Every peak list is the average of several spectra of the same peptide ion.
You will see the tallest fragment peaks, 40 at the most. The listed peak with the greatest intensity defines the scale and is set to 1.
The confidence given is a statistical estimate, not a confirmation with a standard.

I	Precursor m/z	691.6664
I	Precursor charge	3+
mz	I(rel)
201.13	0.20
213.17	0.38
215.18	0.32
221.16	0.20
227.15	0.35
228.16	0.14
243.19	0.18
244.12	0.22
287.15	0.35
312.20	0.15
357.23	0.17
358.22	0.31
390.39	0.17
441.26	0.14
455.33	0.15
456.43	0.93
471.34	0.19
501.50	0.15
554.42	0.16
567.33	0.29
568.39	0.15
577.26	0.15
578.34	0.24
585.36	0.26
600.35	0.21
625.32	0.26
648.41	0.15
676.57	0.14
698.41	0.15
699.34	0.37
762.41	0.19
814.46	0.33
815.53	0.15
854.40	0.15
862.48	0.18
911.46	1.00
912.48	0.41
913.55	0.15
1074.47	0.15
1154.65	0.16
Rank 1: EIVNEIATEYPDVELAHM
Est. probability: 0.99
Mods: none
Monoisotopic mass: 2071.9772 Da
Cleavages seen: 11 of 17
Protein match: 3-isopropylmalate dehydrogenase (leuB, P30125)
Protein's organism: Escherichia coli
Peak identities:
m/z 287.15: y2
m/z 358.22: y3
m/z 471.34: y4
m/z 600.35: y5
m/z 699.34: y6
m/z 814.46: y7
m/z 911.46: y8
m/z 1074.47: y9
m/z 243.19: b2
m/z 585.36: b5
m/z 698.41: b6
m/z 567.33: b5-18
m/z 215.18: a2
m/z 456.43: b4 or y8^2+
m/z 568.39: b5-18 isotope
m/z 815.53: y7 isotope
m/z 912.48: y8 isotope

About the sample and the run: Biological source: Escherichia coli. Fragment ions were generated by HCD. Fragment masses are of low resolution, good to about 0.5 m/z.